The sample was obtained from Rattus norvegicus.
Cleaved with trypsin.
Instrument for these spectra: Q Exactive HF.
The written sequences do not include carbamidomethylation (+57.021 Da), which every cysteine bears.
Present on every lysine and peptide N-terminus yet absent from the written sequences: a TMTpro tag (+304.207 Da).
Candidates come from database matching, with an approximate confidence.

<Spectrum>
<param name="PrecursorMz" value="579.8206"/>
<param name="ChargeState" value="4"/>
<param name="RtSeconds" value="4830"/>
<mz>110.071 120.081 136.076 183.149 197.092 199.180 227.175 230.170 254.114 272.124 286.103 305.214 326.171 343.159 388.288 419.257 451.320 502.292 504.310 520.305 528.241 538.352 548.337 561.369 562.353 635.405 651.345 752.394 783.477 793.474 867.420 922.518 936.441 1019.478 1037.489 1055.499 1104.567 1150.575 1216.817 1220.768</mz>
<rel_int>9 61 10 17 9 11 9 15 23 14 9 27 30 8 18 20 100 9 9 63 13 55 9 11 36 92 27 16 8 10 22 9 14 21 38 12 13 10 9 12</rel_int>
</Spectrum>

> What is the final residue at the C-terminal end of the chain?
The residue is lysine (K).

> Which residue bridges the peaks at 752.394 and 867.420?
For a gap of 115.026, the match is aspartate (D), with residue mass 115.027.

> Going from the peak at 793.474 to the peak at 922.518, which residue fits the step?
It works out to 129.044, which fits glutamate (E) (residue mass 129.043).

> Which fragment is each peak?
451.32 [y1], 793.47 [y4], 922.52 [y5], 419.26 [b1], 520.31 [b2], 651.35 [b3], 752.39 [b4], 867.42 [b5], 1055.50 [b7], 561.37 [y2-H2O], 562.35 [y2-NH3], 502.29 [b2-H2O], 936.44 [b6-H2O], 1037.49 [b7-H2O], 1150.58 [b8-H2O], 199.18 [IL-CO internal], 227.18 [IL internal], 343.16 [DVQ internal], 305.21 [cleaved tag]

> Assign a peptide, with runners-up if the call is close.
NTMTDSTILLEDVQK
Posterior probability: 99%

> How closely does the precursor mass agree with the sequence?
Error -0.3 ppm vs. calculated m/z 579.8208.